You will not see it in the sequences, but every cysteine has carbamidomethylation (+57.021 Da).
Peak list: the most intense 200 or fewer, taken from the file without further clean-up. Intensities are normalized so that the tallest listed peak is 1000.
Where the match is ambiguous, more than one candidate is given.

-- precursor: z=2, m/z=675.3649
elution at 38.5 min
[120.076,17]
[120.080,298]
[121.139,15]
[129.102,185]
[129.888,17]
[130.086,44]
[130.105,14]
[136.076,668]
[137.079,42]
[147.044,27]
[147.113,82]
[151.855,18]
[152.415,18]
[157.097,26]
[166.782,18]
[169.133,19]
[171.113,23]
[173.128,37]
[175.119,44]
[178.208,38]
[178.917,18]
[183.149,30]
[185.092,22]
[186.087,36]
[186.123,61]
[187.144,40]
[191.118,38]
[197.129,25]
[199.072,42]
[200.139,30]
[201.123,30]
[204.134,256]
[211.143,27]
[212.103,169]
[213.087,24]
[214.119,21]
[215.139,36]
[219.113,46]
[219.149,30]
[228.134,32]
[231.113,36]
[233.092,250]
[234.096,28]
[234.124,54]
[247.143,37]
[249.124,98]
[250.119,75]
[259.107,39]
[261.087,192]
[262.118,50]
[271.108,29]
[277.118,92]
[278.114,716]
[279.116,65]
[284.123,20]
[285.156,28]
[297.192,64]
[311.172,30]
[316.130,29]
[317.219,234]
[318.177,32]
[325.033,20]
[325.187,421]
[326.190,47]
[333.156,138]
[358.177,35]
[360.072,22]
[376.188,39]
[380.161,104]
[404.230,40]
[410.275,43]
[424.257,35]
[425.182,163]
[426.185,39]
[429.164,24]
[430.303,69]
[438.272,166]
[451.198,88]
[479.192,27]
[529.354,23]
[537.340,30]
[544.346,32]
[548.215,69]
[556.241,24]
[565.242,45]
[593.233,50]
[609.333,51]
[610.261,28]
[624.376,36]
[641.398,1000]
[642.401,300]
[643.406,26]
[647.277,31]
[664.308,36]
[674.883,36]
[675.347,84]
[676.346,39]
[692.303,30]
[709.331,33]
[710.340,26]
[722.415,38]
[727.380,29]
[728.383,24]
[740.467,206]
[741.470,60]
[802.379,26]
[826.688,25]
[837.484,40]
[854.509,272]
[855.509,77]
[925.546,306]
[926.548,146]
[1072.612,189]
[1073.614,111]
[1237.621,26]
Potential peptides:
1) YNFANVPNIIGK	99%
PTMs: none
Calculated mass: 1348.7139 Da
Mass error: +1.0 ppm
Bonds covered: 10 of 11
From protein: Uncharacterized protein (Fjoh_2303, A5FHI2)
Residues: 17-28
Species: Flavobacterium johnsoniae
Neutral mass: 1348.715 Da
Stretches of unproven order: Y1-N2
Labelled peaks: imm(F) at 120.080 | y1-18 at 129.102 | y1-17 at 130.086 | y1-18 isotope at 130.105 | imm(Y) at 136.076 | imm(Y) isotope at 137.079 | y1 at 147.113 | int VP-28 at 169.133 | int IG at 171.113 | int AN at 186.087 | y2-18 at 186.123 | int FA-28 at 191.118 | int VP at 197.129 | int NI-28 at 200.139 | y2 at 204.134 | int PN at 212.103 | int NV at 214.119 | int FA at 219.113 | int NI at 228.134 | int NF-28 at 234.124 | a2 at 250.119 | b2-17 at 261.087 | int NF at 262.118 | b2 at 278.114 | b2 isotope at 279.116 | int ANV at 285.156 | int NVP at 311.172 | y3 at 317.219 | int PNI at 325.187 | int PNI isotope at 326.190 | int NFA at 333.156 | int VPNI at 424.257 | b3 at 425.182 | b3 isotope at 426.185 | y4 at 430.303 | int PNII at 438.272 | b4-17 at 479.192 | y5 at 544.346 | b5-17 at 593.233 | b5 at 610.261 | y6-17 at 624.376 | y6 at 641.398 | y6 isotope at 642.401 | y6 2nd isotope at 643.406 | b6-17 at 692.303 | b6 at 709.331 | b6 isotope at 710.340 | y7 at 740.467 | y7 isotope at 741.470 | y8-17 at 837.484 | y8 at 854.509 | y8 isotope at 855.509 | y9 at 925.546 | y9 isotope at 926.548 | y10 at 1072.612 | y10 isotope at 1073.614

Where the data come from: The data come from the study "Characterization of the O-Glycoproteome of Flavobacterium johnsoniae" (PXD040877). Organism: Flavobacterium johnsoniae UW101. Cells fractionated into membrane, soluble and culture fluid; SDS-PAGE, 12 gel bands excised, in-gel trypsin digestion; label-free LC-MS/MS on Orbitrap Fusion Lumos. Sample conditions: strain: UW101; extract: SDS-PAGE gel bands, trypsin digest. Digest: trypsin. Spectra were acquired on Orbitrap Fusion Lumos.